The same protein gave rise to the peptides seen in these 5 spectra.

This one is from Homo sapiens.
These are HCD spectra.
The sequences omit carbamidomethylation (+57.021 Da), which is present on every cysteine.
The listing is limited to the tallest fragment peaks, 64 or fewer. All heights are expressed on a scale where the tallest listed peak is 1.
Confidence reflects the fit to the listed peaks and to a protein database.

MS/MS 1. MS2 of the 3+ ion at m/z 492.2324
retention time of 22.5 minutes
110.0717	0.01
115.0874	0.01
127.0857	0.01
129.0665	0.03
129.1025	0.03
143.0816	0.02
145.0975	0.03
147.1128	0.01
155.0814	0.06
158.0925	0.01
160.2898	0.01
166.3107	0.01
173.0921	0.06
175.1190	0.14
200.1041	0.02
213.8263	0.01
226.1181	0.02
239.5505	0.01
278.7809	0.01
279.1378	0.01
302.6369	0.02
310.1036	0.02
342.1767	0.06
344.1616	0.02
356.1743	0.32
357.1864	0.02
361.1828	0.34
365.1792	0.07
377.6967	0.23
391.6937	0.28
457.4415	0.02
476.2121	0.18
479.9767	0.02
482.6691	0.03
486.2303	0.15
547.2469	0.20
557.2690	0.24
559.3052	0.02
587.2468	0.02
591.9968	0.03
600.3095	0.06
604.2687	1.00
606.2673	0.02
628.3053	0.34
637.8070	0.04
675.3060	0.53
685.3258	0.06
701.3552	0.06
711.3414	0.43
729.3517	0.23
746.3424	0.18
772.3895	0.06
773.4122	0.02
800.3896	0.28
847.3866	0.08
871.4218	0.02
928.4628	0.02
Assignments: 115.09: int(AA-28), 129.07: int(AG), 143.08: int(AA), 145.10: int(AT-28), 155.08: int(AT-18), 158.09: y1-17, 173.09: int(AT), 175.12: y1, 200.10: int(AAG), 279.14: b5(2+), 302.64: y6(2+), 356.17: b7-18(2+), 357.19: b3, 361.18: y3, 365.18: b7(2+), 391.69: b8-18(2+), 476.21: y4, 486.23: b4, 547.25: y5, 557.27: b5, 587.25: y6-17, 600.31: a6, 604.27: y6, 628.31: b6, 675.31: y7, 701.36: a7, 711.34: b7-18, 729.35: b7, 746.34: y8, 772.39: a8, 800.39: b8, 847.39: y9, 871.42: b9
Rank 1: RAEEAATAAGADGER
Chance of being right: 99%

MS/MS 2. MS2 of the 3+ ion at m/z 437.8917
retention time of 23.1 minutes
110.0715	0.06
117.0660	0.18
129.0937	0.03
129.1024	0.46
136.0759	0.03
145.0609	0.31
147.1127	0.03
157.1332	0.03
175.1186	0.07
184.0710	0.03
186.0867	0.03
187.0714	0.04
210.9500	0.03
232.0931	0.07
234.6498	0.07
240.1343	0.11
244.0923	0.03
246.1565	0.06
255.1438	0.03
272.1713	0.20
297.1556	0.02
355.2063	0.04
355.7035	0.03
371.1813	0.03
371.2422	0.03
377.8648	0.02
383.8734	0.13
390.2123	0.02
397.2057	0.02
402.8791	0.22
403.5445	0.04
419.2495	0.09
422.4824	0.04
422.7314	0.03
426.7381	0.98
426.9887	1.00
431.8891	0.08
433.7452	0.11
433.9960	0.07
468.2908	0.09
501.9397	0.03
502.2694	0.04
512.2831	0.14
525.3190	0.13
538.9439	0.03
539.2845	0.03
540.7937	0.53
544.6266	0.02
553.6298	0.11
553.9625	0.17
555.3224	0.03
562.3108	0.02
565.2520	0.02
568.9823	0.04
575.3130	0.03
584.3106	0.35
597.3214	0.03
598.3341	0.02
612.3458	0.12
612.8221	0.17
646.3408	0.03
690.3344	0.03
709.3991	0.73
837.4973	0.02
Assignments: 117.07: a2, 145.06: b2, 175.12: y1, 187.07: int(GE), 232.09: b3, 234.65: y4(2+), 244.09: int(GGE), 255.14: y2-17, 272.17: y2, 355.21: y7(2+), 371.24: y3, 419.25: y8(2+), 431.89: precursor-18(3+), 468.29: y4, 512.28: y10(2+), 525.32: y5, 540.79: y11(2+), 575.31: y12-18(2+), 584.31: y12(2+), 612.35: y6, 612.82: y13(2+), 709.40: y7, 837.50: y8
Rank 1: SGSGGEKPSGPVPR
Chance of being right: 99%

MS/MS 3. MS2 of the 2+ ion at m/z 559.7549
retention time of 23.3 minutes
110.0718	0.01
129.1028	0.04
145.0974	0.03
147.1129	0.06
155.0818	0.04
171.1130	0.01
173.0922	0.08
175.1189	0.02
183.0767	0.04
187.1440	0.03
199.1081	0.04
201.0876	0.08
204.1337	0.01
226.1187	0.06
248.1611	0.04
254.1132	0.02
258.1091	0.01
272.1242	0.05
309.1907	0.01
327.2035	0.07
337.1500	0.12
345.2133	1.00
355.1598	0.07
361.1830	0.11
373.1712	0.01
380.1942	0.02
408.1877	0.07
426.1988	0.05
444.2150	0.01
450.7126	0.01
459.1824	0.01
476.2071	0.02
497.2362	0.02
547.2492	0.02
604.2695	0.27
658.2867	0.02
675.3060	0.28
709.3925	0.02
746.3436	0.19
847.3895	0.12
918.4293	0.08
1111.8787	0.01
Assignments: 173.09: a2, 175.12: y1, 183.08: b2-18, 201.09: b2, 254.11: b3-18, 272.12: b3, 355.16: b4-18, 361.18: y3, 373.17: b4, 426.20: b5-18, 450.71: y10-18(2+), 459.18: y4-17, 476.21: y4, 497.24: b6-18, 547.25: y5, 604.27: y6, 675.31: y7, 746.34: y8, 847.39: y9, 918.43: y10
Rank 1: EAATAAGADGER
Chance of being right: 99%

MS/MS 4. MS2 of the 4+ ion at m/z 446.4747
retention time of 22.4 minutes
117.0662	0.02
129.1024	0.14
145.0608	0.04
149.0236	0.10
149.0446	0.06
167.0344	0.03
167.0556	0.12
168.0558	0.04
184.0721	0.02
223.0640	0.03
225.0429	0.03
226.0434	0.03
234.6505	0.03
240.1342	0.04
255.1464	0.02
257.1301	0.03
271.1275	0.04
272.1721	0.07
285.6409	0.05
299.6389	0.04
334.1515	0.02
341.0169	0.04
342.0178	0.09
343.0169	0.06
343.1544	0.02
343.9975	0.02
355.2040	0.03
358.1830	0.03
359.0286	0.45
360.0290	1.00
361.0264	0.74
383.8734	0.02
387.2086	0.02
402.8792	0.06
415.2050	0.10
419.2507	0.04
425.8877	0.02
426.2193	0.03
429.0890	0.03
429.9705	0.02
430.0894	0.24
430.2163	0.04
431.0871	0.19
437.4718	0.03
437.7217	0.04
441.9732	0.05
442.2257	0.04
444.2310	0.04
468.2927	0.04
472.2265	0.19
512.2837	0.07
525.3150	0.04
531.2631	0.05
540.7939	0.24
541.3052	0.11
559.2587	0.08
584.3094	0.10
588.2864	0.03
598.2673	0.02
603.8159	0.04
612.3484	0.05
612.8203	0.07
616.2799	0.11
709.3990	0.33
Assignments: 234.65: y4(2+), 255.15: y2-17, 271.13: b7-18(2+), 272.17: y2, 299.64: b8-18(2+), 343.15: b9-18(2+), 355.20: y7(2+), 358.18: b4, 387.21: a5, 415.21: b5, 419.25: y8(2+), 441.97: precursor-18(4+), 442.23: precursor-18(4+)+i, 444.23: a6, 468.29: y4, 472.23: b6, 512.28: y10(2+), 525.32: y5, 531.26: a7, 540.79: y11(2+), 559.26: b7, 584.31: y12(2+), 588.29: a8, 598.27: b8-18, 603.82: y13-18(2+), 612.35: y6, 612.82: y13(2+), 616.28: b8, 709.40: y7
Rank 1: RGGSGGSGSGGEKPSGPVPR
Chance of being right: 99%

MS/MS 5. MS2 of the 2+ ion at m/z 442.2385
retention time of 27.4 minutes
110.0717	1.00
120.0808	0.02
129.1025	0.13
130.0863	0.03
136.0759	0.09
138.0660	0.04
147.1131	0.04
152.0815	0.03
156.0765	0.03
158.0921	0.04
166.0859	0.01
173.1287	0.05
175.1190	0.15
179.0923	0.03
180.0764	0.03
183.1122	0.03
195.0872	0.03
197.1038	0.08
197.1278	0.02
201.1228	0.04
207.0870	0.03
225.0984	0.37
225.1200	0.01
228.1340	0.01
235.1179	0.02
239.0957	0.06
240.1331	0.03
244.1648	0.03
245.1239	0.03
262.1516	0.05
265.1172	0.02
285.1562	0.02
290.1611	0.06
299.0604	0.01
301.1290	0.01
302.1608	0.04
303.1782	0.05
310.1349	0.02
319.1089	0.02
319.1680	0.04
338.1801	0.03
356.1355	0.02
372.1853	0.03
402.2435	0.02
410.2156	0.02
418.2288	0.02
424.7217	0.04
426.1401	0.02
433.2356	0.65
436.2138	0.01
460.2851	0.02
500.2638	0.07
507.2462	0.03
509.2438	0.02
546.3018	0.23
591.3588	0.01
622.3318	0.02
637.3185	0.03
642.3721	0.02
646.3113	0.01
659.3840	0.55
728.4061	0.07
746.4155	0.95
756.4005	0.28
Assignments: 110.07: imm. H, 158.09: y1-17, 173.13: int(SL-28), 175.12: y1, 183.11: int(SL-18), 197.10: a2, 201.12: int(SL), 207.09: b2-18, 225.10: b2, 228.13: int(NI), 245.12: y2-17, 262.15: y2, 285.16: int(LGN), 338.18: b3, 372.19: int(SLGN), 433.24: precursor-18(2+), 509.24: b5, 546.30: y5, 622.33: b6, 659.38: y6, 728.41: y7-18, 746.42: y7
Rank 1: HSLGNISR
Chance of being right: 99%

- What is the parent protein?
  Dystrophia myotonica WD repeat-containing protein (DMWD, Q09019).

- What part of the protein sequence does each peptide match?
  RAEEAATAAGADGER (382-396), EAATAAGADGER (385-396), HSLGNISR (544-551), RGGSGGSGSGGEKPSGPVPR (551-570), SGSGGEKPSGPVPR (557-570).

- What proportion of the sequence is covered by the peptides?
  42 of its 674 residues (6%).